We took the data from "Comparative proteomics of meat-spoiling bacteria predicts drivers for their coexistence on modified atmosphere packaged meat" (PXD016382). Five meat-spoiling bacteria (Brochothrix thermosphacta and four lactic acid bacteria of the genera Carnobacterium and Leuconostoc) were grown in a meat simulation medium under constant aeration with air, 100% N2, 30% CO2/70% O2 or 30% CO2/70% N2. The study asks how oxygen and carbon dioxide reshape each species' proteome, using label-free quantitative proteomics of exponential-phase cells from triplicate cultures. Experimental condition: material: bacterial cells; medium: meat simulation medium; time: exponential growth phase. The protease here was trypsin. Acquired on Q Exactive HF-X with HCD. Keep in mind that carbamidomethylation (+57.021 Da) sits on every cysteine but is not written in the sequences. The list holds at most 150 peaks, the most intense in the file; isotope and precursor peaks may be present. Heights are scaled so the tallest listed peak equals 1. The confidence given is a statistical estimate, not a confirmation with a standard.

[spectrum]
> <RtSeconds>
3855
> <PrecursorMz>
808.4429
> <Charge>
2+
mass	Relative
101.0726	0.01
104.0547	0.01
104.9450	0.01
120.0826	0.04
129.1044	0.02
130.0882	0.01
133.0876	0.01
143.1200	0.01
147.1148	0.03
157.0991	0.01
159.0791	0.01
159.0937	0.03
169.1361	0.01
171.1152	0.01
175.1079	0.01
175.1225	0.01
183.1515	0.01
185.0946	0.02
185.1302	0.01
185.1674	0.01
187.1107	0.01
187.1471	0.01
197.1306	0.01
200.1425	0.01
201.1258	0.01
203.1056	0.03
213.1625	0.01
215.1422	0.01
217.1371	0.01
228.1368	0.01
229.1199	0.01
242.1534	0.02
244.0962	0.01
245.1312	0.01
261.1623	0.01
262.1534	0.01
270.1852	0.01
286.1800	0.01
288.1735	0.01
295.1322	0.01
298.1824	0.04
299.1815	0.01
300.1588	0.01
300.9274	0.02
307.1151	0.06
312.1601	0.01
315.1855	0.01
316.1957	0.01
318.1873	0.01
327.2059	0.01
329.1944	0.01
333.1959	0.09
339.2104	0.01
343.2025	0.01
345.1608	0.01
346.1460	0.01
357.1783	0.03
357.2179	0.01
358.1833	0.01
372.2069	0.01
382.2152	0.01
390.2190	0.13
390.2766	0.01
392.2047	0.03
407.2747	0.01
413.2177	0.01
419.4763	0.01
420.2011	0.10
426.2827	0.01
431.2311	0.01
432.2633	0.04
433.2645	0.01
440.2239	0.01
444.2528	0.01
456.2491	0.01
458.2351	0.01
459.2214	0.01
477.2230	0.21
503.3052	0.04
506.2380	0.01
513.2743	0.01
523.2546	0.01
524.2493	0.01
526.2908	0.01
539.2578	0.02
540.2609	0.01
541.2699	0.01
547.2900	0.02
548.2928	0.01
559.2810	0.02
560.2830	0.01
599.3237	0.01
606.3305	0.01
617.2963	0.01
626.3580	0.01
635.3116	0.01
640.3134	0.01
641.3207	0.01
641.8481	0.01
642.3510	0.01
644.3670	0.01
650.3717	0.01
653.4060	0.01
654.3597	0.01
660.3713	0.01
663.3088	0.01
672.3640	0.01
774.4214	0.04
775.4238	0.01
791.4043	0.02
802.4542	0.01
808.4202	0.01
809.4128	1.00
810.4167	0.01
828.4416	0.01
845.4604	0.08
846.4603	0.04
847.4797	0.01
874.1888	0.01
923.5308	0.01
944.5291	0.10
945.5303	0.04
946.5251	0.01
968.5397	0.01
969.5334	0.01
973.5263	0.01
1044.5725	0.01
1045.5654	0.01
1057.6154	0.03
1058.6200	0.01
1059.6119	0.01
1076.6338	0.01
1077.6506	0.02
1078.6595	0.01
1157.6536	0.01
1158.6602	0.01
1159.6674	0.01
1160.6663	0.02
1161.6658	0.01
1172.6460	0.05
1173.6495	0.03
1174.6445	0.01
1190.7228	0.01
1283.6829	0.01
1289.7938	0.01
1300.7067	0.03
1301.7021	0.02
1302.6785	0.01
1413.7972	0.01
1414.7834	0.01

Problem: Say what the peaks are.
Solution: 175.1225: y1 +R | 262.1534: y2 +S | 432.2633: y4 +GL | 547.2900: y5 +D | 660.3713: y6 +L | 774.4214: y7 +N | 845.4604: y8 +A | 944.5291: y9 +V | 1057.6154: y10 +I | 1172.6460: y11 +D | 1300.7067: y12 +Q | 1413.7972: y13 +I | 203.1056: b2 +TT | 316.1957: b3 +I | 444.2528: b4 +Q | 559.2810: b5 +D | 672.3640: b6 +I | 245.1312: y2-NH3 | 828.4416: y8-NH3 | 1283.6829: y12-NH3 | 641.8481: y12-H2O++ | 185.0946: b2-H2O | 298.1824: b3-H2O | 541.2699: b5-H2O | 654.3597: b6-H2O | 175.1079: a2 | 644.3670: a6 | 343.2025: internal TIQ | 456.2491: internal QDIV | 101.0726: imm Q | 433.2645: y4 13C | 548.2928: y5 13C | 560.2830: b5 13C | 642.3510: y12-H2O++ 13C | 775.4238: y7 13C | 846.4603: y8 13C | 945.5303: y9 13C | 946.5251: y9 13C2 | 1058.6200: y10 13C | 1173.6495: y11 13C | 1174.6445: y11 13C2 | 1301.7021: y12 13C

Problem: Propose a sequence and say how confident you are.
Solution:
1) TTIQDIVANLDGLSR (90%)

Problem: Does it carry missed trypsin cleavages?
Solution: Zero.

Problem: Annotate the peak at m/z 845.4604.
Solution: The ion observed at m/z 845.4604 is y8. It represents the last 8 residues (ANLDGLSR), charge 1+.